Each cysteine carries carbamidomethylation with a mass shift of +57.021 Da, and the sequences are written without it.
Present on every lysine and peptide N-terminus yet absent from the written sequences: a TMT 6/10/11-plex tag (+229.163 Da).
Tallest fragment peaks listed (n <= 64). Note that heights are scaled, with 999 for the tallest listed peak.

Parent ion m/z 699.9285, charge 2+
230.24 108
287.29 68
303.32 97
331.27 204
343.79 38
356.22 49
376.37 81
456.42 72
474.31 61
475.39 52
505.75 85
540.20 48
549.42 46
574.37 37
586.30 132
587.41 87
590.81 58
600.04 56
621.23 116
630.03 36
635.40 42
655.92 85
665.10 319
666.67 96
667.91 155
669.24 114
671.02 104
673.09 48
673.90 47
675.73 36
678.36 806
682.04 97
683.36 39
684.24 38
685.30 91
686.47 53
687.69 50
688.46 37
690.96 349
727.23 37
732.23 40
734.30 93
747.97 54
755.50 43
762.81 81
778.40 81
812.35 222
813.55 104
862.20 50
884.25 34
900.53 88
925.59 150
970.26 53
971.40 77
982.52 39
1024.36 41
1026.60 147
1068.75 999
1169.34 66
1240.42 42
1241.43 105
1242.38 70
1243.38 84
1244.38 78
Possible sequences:
- TPSALILTPTR 99%
Modifications: only the fixed ones | Chemical formula: C60[13C]4H112N15[15N]O18 | Theoretical neutral mass: 1397.8445 Da | Explained intensity: 34% | Backbone bonds with an ion: 5 of 10 | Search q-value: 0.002 | Protein match: Probable ATP-dependent RNA helicase DDX59 (DDX59, Q5T1V6) | Location: 271-281 | Precursor neutral mass: 1397.842 Da
Fragment annotation:
ion	m/z
y10	1068.75
precursor-H2O^2+	690.96
b1	331.27
b7	925.59
b8	1026.60
b4	586.30
y7	813.55
a1	303.32
y5	587.41
y4	474.31
y3-NH3	356.22
y6-NH3	683.36

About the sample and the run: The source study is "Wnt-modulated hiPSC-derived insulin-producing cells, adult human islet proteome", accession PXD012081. The sample analysed here came from Homo sapiens. Sample conditions: run type: fraction series; material: hiPSC-derived pancreatic endocrine cells and adult pancreatic islets (mixed in TMT pool); extract: basic pH reversed-phase peptide fraction. The enzyme used for digestion was trypsin. Note that the data were acquired on Orbitrap Fusion with CID fragmentation. Fragment tolerance: 0.5 m/z.